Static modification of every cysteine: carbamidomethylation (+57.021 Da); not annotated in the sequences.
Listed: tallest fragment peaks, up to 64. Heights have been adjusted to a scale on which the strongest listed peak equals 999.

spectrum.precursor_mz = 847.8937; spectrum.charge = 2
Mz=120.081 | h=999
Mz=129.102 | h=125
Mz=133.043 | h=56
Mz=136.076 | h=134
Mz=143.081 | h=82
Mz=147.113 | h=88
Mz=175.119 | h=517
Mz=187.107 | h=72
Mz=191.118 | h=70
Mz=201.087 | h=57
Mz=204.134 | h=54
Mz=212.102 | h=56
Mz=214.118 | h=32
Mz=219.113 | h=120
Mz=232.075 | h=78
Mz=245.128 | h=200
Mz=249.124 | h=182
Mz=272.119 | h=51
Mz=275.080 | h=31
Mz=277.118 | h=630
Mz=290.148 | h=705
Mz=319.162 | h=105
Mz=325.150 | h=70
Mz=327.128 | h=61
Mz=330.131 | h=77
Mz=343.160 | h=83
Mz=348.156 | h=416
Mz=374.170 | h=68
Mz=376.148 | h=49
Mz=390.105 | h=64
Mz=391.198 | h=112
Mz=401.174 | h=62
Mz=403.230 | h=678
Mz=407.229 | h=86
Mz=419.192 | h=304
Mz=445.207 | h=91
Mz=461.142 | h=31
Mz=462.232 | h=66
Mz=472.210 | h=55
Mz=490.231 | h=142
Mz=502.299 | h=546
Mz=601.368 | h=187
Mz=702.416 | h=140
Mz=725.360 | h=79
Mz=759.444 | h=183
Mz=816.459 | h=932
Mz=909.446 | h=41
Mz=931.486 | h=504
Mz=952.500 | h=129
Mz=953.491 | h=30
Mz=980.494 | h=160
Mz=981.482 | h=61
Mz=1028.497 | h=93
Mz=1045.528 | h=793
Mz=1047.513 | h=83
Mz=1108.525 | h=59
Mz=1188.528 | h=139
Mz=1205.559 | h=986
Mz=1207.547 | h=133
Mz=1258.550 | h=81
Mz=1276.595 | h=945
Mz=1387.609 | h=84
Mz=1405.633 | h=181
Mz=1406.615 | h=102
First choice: AAFEACNDGGTVVLDR, 99%
Modifications: only the fixed ones
Calculated monoisotopic mass: 1693.7730 Da
Explained intensity: 80%
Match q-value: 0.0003
Specificity: one end was not made by the enzyme
Identified fragments: 120.081 (imm F), 133.043 (imm C(cam)), 143.081 (b2), 175.119 (y1), 191.118 (internal AF-CO), 201.087 (internal EA), 219.113 (internal AF), 232.075 (internal AC), 249.124 (internal FE-CO), 275.080 (internal CN), 277.118 (internal FE), 290.148 (b3), 348.156 (internal AFE), 390.105 (internal CND), 391.198 (a4), 403.230 (y3), 419.192 (b4), 461.142 (internal ACND), 462.232 (a5), 490.231 (b5), 502.299 (y4), 601.368 (y5), 702.416 (y6), 759.444 (y7), 816.459 (y8), 931.486 (y9), 1028.497 (y10-NH3), 1045.528 (y10), 1188.528 (y11-NH3), 1205.559 (y11), 1276.595 (y12), 1405.633 (b14)

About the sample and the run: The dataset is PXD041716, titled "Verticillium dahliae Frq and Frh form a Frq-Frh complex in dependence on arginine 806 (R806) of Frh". The sample is from Verticillium dahliae JR2. Sample conditions: strain: JR2; material: mycelium; medium: simulated xylem medium; time: 2 days; extract: GFP pull-down eluate. Digestion: trypsin. What were the spectra measured on? Q Exactive HF. Fragment peaks have been charge-reduced to 1+ wherever their charge could be determined.